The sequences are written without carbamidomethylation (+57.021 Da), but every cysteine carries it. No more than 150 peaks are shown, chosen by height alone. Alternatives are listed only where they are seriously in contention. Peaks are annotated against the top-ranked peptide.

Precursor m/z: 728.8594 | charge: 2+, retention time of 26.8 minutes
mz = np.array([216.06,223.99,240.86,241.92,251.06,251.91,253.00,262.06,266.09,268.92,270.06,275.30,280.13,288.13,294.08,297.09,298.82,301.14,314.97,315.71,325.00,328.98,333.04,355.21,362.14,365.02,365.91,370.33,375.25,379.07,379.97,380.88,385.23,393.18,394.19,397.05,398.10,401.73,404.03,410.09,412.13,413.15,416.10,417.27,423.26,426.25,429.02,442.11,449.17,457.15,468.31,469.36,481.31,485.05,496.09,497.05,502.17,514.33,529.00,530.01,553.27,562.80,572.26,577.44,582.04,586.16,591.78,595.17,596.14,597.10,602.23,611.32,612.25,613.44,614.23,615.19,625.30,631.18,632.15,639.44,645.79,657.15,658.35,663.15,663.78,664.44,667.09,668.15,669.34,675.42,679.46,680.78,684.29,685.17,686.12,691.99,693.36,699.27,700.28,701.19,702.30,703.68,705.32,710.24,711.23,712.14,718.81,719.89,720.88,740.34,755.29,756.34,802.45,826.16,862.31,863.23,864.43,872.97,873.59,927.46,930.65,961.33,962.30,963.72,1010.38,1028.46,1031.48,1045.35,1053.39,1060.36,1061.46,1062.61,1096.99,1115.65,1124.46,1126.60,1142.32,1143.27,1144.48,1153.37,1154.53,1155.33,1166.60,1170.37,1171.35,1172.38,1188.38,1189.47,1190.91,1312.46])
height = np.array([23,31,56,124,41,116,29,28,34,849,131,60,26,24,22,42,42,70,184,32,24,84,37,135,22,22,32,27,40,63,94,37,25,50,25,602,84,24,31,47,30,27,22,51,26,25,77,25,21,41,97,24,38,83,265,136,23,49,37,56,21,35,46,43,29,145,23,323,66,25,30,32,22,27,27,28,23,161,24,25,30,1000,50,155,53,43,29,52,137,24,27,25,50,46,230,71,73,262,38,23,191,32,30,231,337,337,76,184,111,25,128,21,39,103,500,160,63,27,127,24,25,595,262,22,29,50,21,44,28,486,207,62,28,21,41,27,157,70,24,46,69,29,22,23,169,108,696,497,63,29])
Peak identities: 314.97 -> y3 +PAK | 429.02 -> y4 +N | 631.18 -> y6 +TT | 702.30 -> y7 +A | 862.31 -> y8 +C | 961.33 -> y9 +V | 1060.36 -> y10 +V | 1188.38 -> y11 +Q | 663.15 -> y12++ +H | 268.92 -> b2 +MH | 397.05 -> b3 +Q | 496.09 -> b4 +V | 595.17 -> b5 +V | 755.29 -> b6 +C | 826.16 -> b7 +A | 1142.32 -> b10 +TTN | 297.09 -> y3-H2O | 1171.35 -> y11-NH3 | 251.91 -> b2-NH3 | 379.07 -> b3-H2O | 379.97 -> b3-NH3 | 1010.38 -> b9-H2O | 719.89 -> p-H2O++ | 398.10 -> b3 M+1 | 596.14 -> b5 M+1 | 632.15 -> y6 M+1 | 756.34 -> b6 M+1 | 863.23 -> y8 M+1 | 962.30 -> y9 M+1 | 1061.46 -> y10 M+1 | 1143.27 -> b10 M+1 | 1172.38 -> y11-NH3 M+1 | 1189.47 -> y11 M+1
Proposed peptide: MHQVVCATTNPAK (99%)
Modifications: only the fixed ones
Monoisotopic mass: 1455.6963 Da
Precursor error: +5.5 ppm
Explained intensity: 51%
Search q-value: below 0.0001
From protein: Inosine/xanthosine triphosphatase (yjjX, Q8XB14)
Position in protein: 1-13
Residues whose order the peaks leave open: P11-K13

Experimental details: The sample under study is from Escherichia coli. The study compares the proteome of Escherichia coli in exponential growth in LB with cells that were suddenly shifted to carbon-free M9 salts for 4 hours. Each condition has two biological replicates, analysed label-free. Cells lysed in urea/SDS with bead beating, reduced, alkylated, S-trap trypsin digestion, C18 desalting; nano reversed-phase C18 LC, 150 min gradient, LTQ Orbitrap Elite data-dependent top-20 CID. Digestion enzyme: trypsin. Mass spectrometer LTQ Orbitrap Elite, fragmentation CID. Expect fragment mass errors of up to 0.5 m/z.